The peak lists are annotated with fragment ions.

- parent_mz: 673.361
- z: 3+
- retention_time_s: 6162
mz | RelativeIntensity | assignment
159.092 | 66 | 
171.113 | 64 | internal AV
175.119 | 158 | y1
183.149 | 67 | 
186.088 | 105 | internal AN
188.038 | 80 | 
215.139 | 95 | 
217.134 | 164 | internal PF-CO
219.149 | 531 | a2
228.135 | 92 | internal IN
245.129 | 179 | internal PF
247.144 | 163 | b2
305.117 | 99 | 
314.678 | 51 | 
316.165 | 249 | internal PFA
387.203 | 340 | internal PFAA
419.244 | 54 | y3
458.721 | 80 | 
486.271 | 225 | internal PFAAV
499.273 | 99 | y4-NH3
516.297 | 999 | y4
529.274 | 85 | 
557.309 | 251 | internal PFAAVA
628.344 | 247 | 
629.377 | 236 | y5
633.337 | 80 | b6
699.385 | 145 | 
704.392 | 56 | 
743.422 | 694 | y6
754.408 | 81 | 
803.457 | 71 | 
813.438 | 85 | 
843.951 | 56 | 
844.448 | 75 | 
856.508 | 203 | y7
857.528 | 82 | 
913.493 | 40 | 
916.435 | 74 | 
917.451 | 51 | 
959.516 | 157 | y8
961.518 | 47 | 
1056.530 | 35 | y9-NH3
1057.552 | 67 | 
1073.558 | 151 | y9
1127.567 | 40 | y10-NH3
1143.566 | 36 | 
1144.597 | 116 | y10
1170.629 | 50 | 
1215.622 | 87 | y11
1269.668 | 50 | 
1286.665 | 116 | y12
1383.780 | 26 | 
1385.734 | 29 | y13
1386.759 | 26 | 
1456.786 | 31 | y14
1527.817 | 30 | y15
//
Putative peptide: FVPFAAVAAANCINIPLMR
Conf.: secure, 99%
Theoretical neutral mass: 2017.0641 Da | Explained intensity: 74% | Backbone bonds with an ion: 15 of 18 | Stretches of unproven order: F1-V2, P3-F4, L17-M18

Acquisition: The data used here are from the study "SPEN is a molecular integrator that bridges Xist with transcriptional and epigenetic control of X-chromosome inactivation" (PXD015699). Biological source: Mus musculus. Recorded for this sample: material: nuclear extract; extract: GFP-trap immunoprecipitate. Digestion: trypsin. Acquired on Q Exactive HF-X with HCD.